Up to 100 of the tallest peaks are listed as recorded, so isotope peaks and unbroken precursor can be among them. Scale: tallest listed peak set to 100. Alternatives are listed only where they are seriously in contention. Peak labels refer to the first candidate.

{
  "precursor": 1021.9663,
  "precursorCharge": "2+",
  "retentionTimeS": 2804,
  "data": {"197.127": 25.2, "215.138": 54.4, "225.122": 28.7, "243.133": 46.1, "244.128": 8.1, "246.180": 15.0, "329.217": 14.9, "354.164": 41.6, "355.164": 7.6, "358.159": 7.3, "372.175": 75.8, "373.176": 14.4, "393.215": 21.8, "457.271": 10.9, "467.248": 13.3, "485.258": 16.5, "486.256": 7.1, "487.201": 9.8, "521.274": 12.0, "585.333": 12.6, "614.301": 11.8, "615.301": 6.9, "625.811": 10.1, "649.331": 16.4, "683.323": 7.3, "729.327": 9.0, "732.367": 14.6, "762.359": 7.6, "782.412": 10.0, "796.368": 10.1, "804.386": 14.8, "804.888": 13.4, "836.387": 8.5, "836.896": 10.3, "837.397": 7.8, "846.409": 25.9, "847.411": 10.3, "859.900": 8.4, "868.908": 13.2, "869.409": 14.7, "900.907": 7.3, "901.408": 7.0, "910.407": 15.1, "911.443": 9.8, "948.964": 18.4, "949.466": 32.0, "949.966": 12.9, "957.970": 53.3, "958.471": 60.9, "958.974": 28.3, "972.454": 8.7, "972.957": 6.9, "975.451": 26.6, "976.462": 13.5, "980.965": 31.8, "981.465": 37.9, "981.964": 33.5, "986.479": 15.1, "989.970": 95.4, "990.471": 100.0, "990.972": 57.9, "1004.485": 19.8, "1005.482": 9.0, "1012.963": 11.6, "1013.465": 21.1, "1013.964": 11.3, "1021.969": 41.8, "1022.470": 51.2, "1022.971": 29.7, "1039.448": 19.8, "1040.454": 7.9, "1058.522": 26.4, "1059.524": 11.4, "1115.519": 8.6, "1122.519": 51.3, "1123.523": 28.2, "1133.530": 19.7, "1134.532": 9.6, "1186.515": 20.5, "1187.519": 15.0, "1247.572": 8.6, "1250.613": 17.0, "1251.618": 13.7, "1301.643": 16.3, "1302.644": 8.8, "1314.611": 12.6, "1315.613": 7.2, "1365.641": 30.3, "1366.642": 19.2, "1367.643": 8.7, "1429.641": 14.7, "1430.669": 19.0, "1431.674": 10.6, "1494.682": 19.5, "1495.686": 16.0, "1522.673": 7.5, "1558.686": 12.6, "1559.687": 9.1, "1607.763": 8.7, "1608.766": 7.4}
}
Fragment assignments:
y2 +VK: 246.180
y3 +M(ox): 393.215
y4 +Q: 521.274
y6 +GA: 649.331
y7 +M(ox): 796.368
y8 +N: 910.407
y9 +E: 1039.448
y10 +F: 1186.515
y11 +K: 1314.611
y12 +D: 1429.641
y13 +E: 1558.686
y14++ +L: 836.387
y15++ +E: 900.907
b2 +EI: 243.133
b3 +E: 372.175
b4 +L: 485.258
b5 +E: 614.301
b6 +D: 729.327
b8 +KF: 1004.485
b9 +E: 1133.530
b10 +N: 1247.572
b13 +M(ox)GA: 1522.673
y3-CH4SO: 329.217
y6-CH4SO: 585.333
y7-CH4SO: 732.367
y8-CH4SO: 846.409
y9-CH4SO: 975.451
y10-CH4SO: 1122.519
y11-CH4SO: 1250.613
y12-CH4SO: 1365.641
y13-CH4SO: 1494.682
y14-CH4SO: 1607.763
y14-CH4SO++: 804.386
y15-CH4SO++: 868.908
b2-H2O: 225.122
b3-H2O: 354.164
b4-H2O: 467.248
b8-H2O: 986.479
b9-H2O: 1115.519
a2: 215.138
precursor-CH4SO++: 989.970
precursor-H2O++: 1012.963
precursor-NH3++: 1013.465
precursor++: 1021.969
int. DK: 244.128
int. LED: 358.159
int. LEDK: 486.256
int. ELED: 487.201
b3-H2O 13C: 355.164
b3 13C: 373.176
b5 13C: 615.301
y14-CH4SO++ 13C: 804.888
y14++ 13C: 836.896
y14++ 13C2: 837.397
y8-CH4SO 13C: 847.411
y15-CH4SO++ 13C: 869.409
y15++ 13C: 901.408
y9-CH4SO 13C: 976.462
precursor-CH4SO++ 13C: 990.471
precursor-CH4SO++ 13C2: 990.972
b8 13C: 1005.482
precursor-NH3++ 13C: 1013.964
precursor++ 13C: 1022.470
precursor++ 13C2: 1022.971
y9 13C: 1040.454
y10-CH4SO 13C: 1123.523
b9 13C: 1134.532
y10 13C: 1187.519
y11-CH4SO 13C: 1251.618
y11 13C: 1315.613
y12-CH4SO 13C: 1366.642
y12-CH4SO 13C2: 1367.643
y13-CH4SO 13C: 1495.686
y13 13C: 1559.687
y14-CH4SO 13C: 1608.766
Best candidate: EIELEDKFENM(ox)GAQM(ox)VK
Chance of being right: 0.99
Modified residues: oxidation on M11 and oxidation on M15
Precursor mass error: -7.6 ppm
Share of listed intensity explained: 75%
Cleavages seen: 13 of 16
Neutral mass: 2041.918 Da

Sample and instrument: Protein digestion was performed with trypsin. Note that the data were acquired on Orbitrap Fusion Lumos with HCD fragmentation.